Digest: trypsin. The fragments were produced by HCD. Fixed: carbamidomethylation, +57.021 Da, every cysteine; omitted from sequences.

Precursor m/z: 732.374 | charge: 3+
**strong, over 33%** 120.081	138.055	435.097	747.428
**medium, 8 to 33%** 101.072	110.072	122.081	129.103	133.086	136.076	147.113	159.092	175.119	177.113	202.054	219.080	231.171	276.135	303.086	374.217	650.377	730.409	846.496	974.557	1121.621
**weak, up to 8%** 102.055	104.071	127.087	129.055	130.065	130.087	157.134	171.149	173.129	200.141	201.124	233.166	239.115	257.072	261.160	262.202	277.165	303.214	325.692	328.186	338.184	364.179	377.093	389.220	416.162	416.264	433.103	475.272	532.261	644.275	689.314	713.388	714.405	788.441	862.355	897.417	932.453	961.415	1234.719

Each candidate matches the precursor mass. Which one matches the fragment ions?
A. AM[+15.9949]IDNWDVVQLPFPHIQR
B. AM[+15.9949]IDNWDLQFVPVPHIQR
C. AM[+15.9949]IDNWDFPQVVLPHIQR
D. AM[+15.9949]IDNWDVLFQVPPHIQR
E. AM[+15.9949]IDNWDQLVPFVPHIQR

D
The b and y ions that match come to 9 for A, 8 for B, 7 for C, 14 for D and 7 for E.

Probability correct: 99%
What each peak is: 101.07 imm(Q), 110.07 imm(H), 120.08 imm(F), 159.09 imm(W), 175.12 y(1), 219.08 b(2), 233.17 internal LF-CO, 261.16 internal LF, 276.14 internal FQ, 277.17 y(4)^2, 325.69 y(5)^2, 328.19 internal DVL, 374.22 y(6)^2, 389.22 internal LFQ, 416.16 internal DNW, 416.26 y(3), 650.38 y(5), 730.41 y(6)-NH3, 747.43 y(6), 846.50 y(7), 862.36 b(7), 897.42 b(8)-CH4SO, 961.42 b(8), 974.56 y(8), 1121.62 y(9), 1234.72 y(10)